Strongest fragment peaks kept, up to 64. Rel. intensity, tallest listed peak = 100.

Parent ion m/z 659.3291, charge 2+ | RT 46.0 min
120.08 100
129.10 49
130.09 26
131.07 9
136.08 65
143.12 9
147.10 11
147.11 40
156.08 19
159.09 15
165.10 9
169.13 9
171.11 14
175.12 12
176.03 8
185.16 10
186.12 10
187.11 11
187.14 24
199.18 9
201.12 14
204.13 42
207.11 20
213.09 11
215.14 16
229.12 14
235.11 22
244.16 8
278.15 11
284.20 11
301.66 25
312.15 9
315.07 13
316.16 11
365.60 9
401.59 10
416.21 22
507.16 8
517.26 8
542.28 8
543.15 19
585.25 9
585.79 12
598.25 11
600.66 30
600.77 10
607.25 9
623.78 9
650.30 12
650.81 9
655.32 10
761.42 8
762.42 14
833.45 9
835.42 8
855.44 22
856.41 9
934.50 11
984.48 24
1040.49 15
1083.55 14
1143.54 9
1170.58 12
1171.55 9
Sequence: no reliable match

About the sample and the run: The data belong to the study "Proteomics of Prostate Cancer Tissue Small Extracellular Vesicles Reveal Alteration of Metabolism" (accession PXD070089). Sample from Mus musculus. Experimental condition: material: prostate tissue small extracellular vesicles; extract: ultracentrifugation with iodixanol density cushion. Digestion: trypsin. Acquisition details: instrument Q Exactive HF, fragmentation HCD.